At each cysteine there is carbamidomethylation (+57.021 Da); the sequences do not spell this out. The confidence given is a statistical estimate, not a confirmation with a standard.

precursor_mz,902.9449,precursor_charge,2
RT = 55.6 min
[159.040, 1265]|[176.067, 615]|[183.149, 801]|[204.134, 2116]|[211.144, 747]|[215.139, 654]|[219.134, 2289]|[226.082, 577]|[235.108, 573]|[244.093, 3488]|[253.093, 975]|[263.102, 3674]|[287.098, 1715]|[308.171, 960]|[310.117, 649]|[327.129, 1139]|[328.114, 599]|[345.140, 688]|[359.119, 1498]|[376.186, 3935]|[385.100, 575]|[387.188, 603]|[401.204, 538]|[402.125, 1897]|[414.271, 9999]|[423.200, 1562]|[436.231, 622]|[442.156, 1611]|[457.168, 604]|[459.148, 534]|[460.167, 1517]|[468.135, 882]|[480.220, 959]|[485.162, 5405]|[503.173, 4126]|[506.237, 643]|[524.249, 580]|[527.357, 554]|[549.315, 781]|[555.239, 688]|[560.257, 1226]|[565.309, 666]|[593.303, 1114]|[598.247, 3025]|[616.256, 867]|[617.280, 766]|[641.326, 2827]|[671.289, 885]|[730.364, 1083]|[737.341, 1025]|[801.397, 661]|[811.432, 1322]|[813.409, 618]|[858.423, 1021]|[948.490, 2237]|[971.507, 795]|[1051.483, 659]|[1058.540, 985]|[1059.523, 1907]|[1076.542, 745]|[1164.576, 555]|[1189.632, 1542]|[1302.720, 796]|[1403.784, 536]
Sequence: (carb)-DQDTLIQHGIHDGLTV, probability 0.99
Modified residues: carbamylation on the N-terminus
Elemental formula: C76H121N23O28
Monoisotopic mass: 1803.8751 Da
Precursor error: +0.1 ppm
Protein match: Ubiquilin-2 (UBQLN2, Q9UHD9)
Protein positions: 83-98
Protein's organism: Homo sapiens
Explained peaks: 159.04 [b1], 219.13 [y2], 287.10 [b2], 308.17 [internal HGI], 310.12 [internal HDG], 327.13 [internal QDT-H2O], 345.14 [internal QDT], 385.10 [b3-NH3], 387.19 [internal DGLT], 402.13 [b3], 423.20 [internal GIHD], 436.23 [internal IQHG], 485.16 [b4-H2O], 503.17 [b4], 598.25 [b5-H2O], 616.26 [b5], 641.33 [y6], 737.34 [b13++], 811.43 [y8], 948.49 [y9], 1051.48 [b9], 1058.54 [y10-H2O], 1059.52 [y10-NH3], 1076.54 [y10], 1189.63 [y11], 1302.72 [y12]

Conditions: The biological material was derived from Homo sapiens. Conditions of this sample: clinical group: histologically normal; time: adult; material: monocytes; extract: basic reversed-phase peptide fractionation; method: basic reversed-phase fractionation, LTQ Orbitrap Elite; fraction: 17. Method used for fragmentation: HCD.